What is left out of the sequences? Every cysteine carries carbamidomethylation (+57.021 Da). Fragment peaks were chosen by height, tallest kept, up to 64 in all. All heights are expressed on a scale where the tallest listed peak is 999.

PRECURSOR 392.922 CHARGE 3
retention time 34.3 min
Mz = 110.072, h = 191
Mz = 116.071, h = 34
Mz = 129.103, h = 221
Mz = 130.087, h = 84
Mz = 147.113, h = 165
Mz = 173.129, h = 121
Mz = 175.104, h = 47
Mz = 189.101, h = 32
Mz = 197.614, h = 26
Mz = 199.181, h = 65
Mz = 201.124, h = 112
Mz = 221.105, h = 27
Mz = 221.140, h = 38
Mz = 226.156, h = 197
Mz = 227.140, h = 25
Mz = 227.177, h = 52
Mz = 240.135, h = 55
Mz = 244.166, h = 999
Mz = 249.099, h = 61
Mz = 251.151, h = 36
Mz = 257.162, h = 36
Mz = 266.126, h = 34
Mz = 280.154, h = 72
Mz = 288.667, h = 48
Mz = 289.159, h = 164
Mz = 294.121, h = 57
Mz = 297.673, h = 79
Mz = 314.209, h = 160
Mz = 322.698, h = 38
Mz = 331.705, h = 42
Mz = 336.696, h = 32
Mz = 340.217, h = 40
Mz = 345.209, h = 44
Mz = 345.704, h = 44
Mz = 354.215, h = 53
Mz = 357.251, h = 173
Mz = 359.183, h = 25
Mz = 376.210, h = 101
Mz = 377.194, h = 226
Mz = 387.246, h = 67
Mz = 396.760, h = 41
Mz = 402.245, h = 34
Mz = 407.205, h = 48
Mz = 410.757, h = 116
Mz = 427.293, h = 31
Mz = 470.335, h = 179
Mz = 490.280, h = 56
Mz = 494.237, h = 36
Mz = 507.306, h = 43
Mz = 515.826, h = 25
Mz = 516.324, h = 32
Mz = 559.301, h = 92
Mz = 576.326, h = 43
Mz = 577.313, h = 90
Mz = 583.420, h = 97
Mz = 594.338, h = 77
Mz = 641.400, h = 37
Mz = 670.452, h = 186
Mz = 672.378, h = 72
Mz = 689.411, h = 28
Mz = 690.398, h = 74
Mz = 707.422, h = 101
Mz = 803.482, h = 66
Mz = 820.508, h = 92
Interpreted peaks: y2 at 244.166 | b3-17 at 377.194 | y1-18 at 129.103 | y2-18 at 226.156 | H immonium at 110.072 | y6 at 670.452 | y4 at 470.335 | y3 at 357.251 | y1 at 147.113 | b5-17(2+) at 289.159 | internal ISI at 314.209 | internal IS-28 at 173.129 | b7(2+) at 410.757 | internal IS at 201.124 | b3-18 at 376.210 | b6 at 707.422 | y5 at 583.420 | b7 at 820.508 | b5-17 at 577.313 | y1-17 at 130.087 | b5(2+) at 297.673 | b5 at 594.338 | b6-17 at 690.398 | prec-17(3+) at 387.246 | b7-17 at 803.482 | internal IL-28 at 199.181 | b4-17 at 490.280 | b2-17 at 240.135 | b6(2+) at 354.215 | internal IL at 227.177 | b5-18(2+) at 288.667 | b6-17(2+) at 345.704 | b6-18(2+) at 345.209 | b5-18 at 576.326 | b4 at 507.306 | internal HI at 251.151 | b2 at 257.162 | b7-17(2+) at 402.245 | internal QH at 266.126 | b9(2+) iso1 at 516.324 | b3-17(2+) at 189.101 | internal ISIL at 427.293 | b6-18 at 689.411 | b3(2+) at 197.614 | b9(2+) at 515.826 | y2-17 at 227.140
Rank 1: KQHISILLPK - 99%
Elemental formula: C55H97N15O13
Monoisotopic mass: 1175.7390 Da
Cleavages seen: 8 of 9
From protein: Kelch-like protein 10 (KLHL10, Q6JEL2)
Location: 219-228
Organism: Homo sapiens
Order taken from the database: K1-Q2

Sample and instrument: Species: Homo sapiens. Proteins were subjected to digestion with trypsin. The fragments were produced by HCD.